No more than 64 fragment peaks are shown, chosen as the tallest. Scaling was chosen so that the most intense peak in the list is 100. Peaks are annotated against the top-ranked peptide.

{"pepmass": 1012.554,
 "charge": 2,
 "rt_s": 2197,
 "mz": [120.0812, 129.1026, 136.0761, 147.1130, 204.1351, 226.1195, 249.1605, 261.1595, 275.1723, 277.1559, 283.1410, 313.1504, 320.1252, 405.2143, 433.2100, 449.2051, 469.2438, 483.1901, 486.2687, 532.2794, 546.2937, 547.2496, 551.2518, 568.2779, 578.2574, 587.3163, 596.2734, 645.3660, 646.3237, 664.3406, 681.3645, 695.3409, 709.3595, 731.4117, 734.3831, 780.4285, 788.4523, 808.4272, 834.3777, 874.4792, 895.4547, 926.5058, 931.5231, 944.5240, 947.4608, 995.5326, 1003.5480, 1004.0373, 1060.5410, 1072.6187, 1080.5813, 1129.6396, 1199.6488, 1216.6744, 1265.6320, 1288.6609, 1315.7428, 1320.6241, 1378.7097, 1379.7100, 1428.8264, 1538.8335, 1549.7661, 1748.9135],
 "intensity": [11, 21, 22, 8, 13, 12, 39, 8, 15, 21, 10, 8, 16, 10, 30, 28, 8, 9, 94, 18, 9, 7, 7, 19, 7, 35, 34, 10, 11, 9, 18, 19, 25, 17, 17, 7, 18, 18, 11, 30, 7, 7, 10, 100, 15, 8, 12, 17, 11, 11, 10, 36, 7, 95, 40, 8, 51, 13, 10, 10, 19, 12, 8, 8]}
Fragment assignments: 944.5240 is y9; 1216.6744 is y12; 486.2687 is y5; 1315.7428 is y13; 249.1605 is a2; 1129.6396 is y11; 587.3163 is y6; 596.2734 is b5; 874.4792 is y17++; 433.2100 is int(IGDF); 449.2051 is b4; 709.3595 is b6; 136.0761 is imm Y; 129.1026 is y1-H2O; 277.1559 is b2; 568.2779 is a5; 1428.8264 is y14; 532.2794 is b10-NH3++; 808.4272 is b7; 681.3645 is a6; 788.4523 is y15++; 1004.0373 is prec-NH3++; 734.3831 is y7; 320.1252 is int(GDF); 275.1723 is y3; 204.1351 is y2; 1003.5480 is prec-H2O++; 1538.8335 is b14; 120.0812 is imm F; 1072.6187 is y10; 1080.5813 is b10; 283.1410 is int(PNA); 313.1504 is int(TPN); 261.1595 is int(FL); 469.2438 is y5-NH3; 147.1130 is y1; 578.2574 is b5-H2O; 895.4547 is b8; 780.4285 is a7; 1199.6488 is y12-NH3; 926.5058 is y9-H2O
Interpretation: YIGDFLVSGKPLFTPNAGK
Est. probability: 0.99
PTMs: none; Molecular formula: C96H146N22O26; Theoretical neutral mass: 2023.0779 Da; Cleavages seen: 14 of 18; Protein: ABC transporter, periplasmic substrate-binding protein (DVU_0745, Q72E34); Protein's organism: Nitratidesulfovibrio vulgaris; Observed mass: 2023.093 Da

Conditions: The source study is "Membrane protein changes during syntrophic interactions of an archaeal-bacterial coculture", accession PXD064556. Organisms in this study: Nitratidesulfovibrio vulgaris str. Hildenborough and Methanococcus maripaludis S2. Recorded for this sample: material: whole cells; medium: CCMA medium, anaerobic, 37 °C; time: stationary phase. The digesting enzyme was trypsin. Mass spectrometer: Orbitrap Exploris 480. Fragmentation method: HCD.